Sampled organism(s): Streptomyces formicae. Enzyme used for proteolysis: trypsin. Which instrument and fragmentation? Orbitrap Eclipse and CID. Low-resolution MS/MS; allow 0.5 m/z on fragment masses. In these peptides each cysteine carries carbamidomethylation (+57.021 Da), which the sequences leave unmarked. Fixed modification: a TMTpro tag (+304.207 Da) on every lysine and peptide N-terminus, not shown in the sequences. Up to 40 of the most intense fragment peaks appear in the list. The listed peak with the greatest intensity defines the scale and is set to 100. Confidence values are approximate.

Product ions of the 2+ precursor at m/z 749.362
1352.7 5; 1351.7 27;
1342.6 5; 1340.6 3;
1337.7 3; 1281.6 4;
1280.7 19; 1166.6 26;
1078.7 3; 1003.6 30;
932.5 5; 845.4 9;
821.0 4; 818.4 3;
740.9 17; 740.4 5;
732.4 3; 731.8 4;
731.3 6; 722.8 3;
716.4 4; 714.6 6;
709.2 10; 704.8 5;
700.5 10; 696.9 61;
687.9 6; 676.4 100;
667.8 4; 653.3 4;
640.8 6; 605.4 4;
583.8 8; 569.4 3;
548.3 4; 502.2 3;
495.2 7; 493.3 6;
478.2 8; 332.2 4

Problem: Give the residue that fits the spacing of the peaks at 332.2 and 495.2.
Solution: Spacing 163.0 -> tyrosine (Y), residue mass 163.1.

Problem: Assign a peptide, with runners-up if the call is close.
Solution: TYFESAYNAQ - 0.99

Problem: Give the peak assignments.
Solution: 332.2 y3, 478.2 y4-NH3, 495.2 y4, 548.3 y5-H2O, 569.4 b2, 653.3 y6, 716.4 b3, 740.4 p-H2O(2+), 845.4 b4, 932.5 b5, 1003.6 b6, 1166.6 b7, 1280.7 b8, 1281.6 b8 iso1, 1351.7 b9, 1352.7 b9 iso1

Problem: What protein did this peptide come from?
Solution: Acyl carrier protein (KY5_7991, A0A291QMS7), residues 228 to 237.

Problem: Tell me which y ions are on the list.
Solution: y3, y4 and y6.